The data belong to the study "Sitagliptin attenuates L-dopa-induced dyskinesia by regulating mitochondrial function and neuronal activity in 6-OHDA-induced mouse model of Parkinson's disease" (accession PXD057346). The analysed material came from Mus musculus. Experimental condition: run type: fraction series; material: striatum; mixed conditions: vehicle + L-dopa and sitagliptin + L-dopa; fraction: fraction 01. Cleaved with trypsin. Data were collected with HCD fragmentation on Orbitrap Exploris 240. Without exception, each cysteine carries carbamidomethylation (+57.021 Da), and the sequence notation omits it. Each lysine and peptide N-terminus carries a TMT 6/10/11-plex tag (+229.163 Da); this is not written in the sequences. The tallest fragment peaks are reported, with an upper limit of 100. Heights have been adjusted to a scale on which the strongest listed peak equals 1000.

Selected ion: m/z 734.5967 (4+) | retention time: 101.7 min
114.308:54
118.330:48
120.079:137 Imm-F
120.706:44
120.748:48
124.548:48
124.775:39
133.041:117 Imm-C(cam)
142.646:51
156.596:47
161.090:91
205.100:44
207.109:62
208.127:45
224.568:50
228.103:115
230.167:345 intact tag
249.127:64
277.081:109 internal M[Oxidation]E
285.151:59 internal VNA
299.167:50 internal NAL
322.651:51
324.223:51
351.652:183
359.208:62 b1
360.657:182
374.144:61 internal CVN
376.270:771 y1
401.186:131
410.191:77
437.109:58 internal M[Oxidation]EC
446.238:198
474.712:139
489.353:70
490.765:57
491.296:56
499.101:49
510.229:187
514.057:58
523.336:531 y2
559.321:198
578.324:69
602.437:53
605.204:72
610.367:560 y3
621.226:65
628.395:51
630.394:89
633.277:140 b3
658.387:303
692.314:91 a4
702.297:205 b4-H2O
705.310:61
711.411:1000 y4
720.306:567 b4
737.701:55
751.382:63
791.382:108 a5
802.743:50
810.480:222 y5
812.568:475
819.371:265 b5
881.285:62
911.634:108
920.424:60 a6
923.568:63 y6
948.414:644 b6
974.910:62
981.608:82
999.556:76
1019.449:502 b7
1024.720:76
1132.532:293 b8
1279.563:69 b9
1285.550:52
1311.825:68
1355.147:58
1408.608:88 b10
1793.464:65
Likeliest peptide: ECNSVEALM[Oxidation]ECCVNALVTSFK (99%)
Modifications: oxidation on M9
Theoretical neutral mass: 2934.4001 Da
Intensity explained: 61%
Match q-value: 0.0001
From protein: Cullin-5 (Cul5, Q9D5V5)
Position in protein: 254-274
Species: Mus musculus
Likely co-fragmented peptide: TDLVPLLLK/2 at m/z 735.48, with 446.238 b2, 489.353 y2, 559.321 b3, 602.437 y3, 658.387 b4, 812.568 y5, 911.634 y6, 981.608 b7, 1024.720 y7